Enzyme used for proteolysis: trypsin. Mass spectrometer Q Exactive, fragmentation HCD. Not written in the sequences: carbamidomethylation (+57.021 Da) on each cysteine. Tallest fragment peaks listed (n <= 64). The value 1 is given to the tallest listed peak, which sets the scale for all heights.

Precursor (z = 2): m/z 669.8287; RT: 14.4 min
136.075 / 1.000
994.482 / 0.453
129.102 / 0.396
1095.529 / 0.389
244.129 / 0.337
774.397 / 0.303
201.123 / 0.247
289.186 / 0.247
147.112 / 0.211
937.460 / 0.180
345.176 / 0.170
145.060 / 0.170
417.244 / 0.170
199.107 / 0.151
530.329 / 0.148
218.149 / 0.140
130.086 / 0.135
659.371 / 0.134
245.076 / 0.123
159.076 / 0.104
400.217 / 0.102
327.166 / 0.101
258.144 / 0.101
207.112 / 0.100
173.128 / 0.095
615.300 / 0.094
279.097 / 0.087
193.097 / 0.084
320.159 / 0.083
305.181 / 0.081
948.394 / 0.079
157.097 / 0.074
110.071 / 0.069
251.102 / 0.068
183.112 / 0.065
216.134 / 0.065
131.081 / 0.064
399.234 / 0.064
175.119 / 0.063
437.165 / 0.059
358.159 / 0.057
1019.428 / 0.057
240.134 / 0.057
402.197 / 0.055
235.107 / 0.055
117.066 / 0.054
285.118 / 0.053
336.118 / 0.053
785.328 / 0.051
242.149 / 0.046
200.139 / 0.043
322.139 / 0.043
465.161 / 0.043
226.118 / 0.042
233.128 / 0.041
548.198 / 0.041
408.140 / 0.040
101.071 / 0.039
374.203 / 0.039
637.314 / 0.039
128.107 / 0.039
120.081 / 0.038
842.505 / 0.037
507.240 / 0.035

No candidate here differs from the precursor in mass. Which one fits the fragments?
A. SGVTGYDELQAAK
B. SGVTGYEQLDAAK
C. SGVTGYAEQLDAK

A, which is SGVTGYDELQAAK. Count the b and y ions that match: 14 for A, 11 for B and 10 for C.

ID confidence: 99%
Annotation:
  101.071 Imm-Q
  117.066 a2
  129.102 y1-H2O
  130.086 y1-NH3
  131.081 int. TG-CO
  136.075 Imm-Y
  145.060 b2
  147.112 y1
  157.097 int. GV
  159.076 int. TG
  200.139 y2-H2O
  201.123 y2-NH3
  216.134 a3
  218.149 y2
  226.118 b3-H2O
  240.134 int. GVT-H2O
  242.149 int. LQ
  244.129 b3
  245.076 int. DE
  251.102 int. YD-CO
  258.144 int. GVT
  279.097 int. YD
  289.186 y3
  322.139 int. TGY
  327.166 b4-H2O
  336.118 int. GYD
  345.176 b4
  358.159 int. DEL
  374.203 a5
  399.234 y4-H2O
  400.217 y4-NH3
  402.197 b5
  408.140 int. YDE
  417.244 y4
  437.165 int. TGYD
  465.161 int. GYDE
  530.329 y5
  659.371 y6
  774.397 y7
  937.460 y8
  994.482 y9
  1095.529 y10